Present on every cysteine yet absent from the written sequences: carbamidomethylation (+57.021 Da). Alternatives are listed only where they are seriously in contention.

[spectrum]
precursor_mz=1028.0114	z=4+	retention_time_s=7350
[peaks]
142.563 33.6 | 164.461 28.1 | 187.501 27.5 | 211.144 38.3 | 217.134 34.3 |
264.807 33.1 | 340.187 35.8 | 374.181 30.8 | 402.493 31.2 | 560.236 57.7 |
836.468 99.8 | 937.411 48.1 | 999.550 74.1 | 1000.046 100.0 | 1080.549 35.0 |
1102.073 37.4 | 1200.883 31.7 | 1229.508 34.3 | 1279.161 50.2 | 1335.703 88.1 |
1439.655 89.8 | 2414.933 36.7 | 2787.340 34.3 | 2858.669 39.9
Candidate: DTVLPLKKHNSPPPFPTQPFAEDLPLEYFDDSVHAF (weak, 60%)
Fragment annotation: y3 at 374.18, y8 at 937.41, y10 at 1229.51, y12 at 1439.66, b15^2+ at 836.47, b18^2+ at 999.55, b23^2+ at 1279.16, b24^2+ at 1335.70, internal LP at 211.14, internal PLE at 340.19, internal PFAED at 560.24, b18^2+ iso1 at 1000.05

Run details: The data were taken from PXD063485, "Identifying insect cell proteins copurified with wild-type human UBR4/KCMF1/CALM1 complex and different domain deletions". Origin (species): Trichoplusia ni. Experimental condition: strain: High Five cells; material: purified recombinant human UBR4/KCMF1/CALM1 complex with copurified insect proteins; extract: HisTrap affinity and size-exclusion purification. Protease: Asp-N. Note that the data were acquired on Orbitrap Exploris 480 with HCD fragmentation.